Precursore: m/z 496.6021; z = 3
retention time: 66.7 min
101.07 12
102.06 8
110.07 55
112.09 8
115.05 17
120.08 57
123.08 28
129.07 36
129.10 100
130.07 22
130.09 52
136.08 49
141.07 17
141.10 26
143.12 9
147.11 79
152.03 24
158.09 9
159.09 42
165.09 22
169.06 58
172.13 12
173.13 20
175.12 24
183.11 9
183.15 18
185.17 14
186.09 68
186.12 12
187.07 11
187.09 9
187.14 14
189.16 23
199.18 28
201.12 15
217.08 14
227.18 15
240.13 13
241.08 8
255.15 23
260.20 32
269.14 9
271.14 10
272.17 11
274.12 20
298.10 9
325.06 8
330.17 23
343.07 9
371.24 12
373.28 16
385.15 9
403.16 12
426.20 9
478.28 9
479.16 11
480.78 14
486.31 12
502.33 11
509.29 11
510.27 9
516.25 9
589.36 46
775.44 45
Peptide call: GQEGVK(gg)WSELIK, probability 0.99
Modifications: a diglycine remnant of ubiquitin on K6
Molecular formula: C66H106N18O21
Error: +4.3 ppm
Bond coverage: 8 of 11
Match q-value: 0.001
Labelled peaks: 101.07 [imm(Q)]; 102.06 [imm(E)]; 129.10 [y1-18]; 130.09 [y1-17]; 147.11 [y1]; 158.09 [a2]; 159.09 [imm(W)]; 169.06 [b2-17]; 186.09 [b2]; 187.14 [y3^2+]; 260.20 [y2]; 298.10 [b3-17]; 330.17 [int SEL]; 373.28 [y3]; 385.15 [int WSE-18]; 403.16 [int WSE]; 502.33 [y4]; 509.29 [y7^2+]; 516.25 [int WSEL]; 589.36 [y5]; 775.44 [y6]

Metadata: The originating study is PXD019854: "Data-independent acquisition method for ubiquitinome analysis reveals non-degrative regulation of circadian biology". In terms of species, the sample is from Homo sapiens. Recorded for this sample: strain: U2OS; material: cells; treatment: MG132 (proteasome inhibitor); dose: 10 µM; time: 4 h; medium: DMEM with 10% fetal bovine serum; extract: diGly (K-ε-GG) antibody enrichment; fraction: pool P1. Digestion enzyme: trypsin. Spectra were acquired by HCD fragmentation; the instrument was Q Exactive.